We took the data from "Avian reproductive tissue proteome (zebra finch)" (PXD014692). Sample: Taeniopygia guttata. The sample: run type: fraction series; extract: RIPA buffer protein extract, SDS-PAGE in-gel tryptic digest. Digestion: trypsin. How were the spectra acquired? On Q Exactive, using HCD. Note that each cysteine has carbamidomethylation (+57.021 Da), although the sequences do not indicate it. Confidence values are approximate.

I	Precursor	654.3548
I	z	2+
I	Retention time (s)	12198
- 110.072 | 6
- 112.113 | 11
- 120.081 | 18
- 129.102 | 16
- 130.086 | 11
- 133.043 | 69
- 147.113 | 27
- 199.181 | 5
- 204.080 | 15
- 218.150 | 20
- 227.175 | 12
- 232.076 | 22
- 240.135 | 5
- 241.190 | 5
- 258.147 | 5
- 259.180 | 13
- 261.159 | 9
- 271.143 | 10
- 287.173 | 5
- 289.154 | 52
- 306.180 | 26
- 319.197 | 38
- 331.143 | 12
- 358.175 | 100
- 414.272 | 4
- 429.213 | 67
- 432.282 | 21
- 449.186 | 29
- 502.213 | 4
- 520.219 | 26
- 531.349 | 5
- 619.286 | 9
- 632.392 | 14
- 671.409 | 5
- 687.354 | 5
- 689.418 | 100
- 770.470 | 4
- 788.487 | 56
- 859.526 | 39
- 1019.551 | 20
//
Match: (fo)-FLCAVGTVLTAK (prob. 85%)
Elemental formula: C59H98N14O17S | Precursor error: -0.4 ppm | Bonds covered: 10 of 11 | Source protein: Hemoglobin alpha, subunit A (HBAA, B5G3P7) | Species: Taeniopygia guttata | Stretches of unproven order: F1-L2
Labelled peaks:
y1: 147.11
y2: 218.15
y3: 319.20
y4: 432.28
y5: 531.35
y6: 632.39
y7: 689.42
y8: 788.49
y9: 859.53
y10: 1019.55
b2: 289.15
b3: 449.19
b4: 520.22
b5: 619.29
y1-H2O: 129.10
y1-NH3: 130.09
y4-H2O: 414.27
y7-H2O: 671.41
y8-H2O: 770.47
b2-H2O: 271.14
b4-H2O: 502.21
a2: 261.16
internal CA-CO: 204.08
internal CA: 232.08
internal VGT-H2O: 240.14
internal VGT: 258.15
internal CAV: 331.14
immonium F: 120.08
immonium C(cam): 133.04